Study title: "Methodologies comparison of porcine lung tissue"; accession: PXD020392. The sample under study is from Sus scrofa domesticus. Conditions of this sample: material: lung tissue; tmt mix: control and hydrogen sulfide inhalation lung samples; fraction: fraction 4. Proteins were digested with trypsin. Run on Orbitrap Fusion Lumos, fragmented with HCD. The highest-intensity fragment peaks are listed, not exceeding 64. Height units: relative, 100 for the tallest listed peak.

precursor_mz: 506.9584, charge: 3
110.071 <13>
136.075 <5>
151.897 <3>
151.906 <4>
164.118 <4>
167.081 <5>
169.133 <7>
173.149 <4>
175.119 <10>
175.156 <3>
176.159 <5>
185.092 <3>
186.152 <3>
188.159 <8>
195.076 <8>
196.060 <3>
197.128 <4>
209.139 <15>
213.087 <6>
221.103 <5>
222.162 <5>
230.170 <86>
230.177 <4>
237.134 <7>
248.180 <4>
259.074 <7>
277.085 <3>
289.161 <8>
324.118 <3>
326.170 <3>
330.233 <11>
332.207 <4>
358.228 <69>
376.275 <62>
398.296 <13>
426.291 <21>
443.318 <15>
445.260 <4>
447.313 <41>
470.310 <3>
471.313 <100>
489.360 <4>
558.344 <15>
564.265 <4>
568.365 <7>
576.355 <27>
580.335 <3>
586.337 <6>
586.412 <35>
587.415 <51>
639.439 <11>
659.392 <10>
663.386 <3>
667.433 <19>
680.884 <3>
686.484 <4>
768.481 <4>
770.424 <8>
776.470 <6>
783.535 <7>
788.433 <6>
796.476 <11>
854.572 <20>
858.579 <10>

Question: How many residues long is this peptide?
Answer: 9 residues.

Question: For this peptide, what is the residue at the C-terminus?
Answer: K, that is, lysine.

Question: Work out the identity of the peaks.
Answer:
169.133 int(PV-CO)
197.128 int(PV)
230.170 cleaved tag
259.074 int(EM[+15.9949]-H2O)
277.085 int(EM[+15.9949])
326.170 int(PVE)
330.233 a1
358.228 b1
376.275 y1
443.318 a2
447.313 y2
471.313 b2
558.344 y3-H2O
568.365 b3
576.355 y3
639.439 a4
659.392 y4-CH4SO
667.433 b4
768.481 a5
788.433 y5-CH4SO
796.476 b5

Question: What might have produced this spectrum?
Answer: [+229.1629]-QIPVEM[+15.9949]EAK[+229.1629]
Estimated confidence: near certain

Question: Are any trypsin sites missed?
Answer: There are none.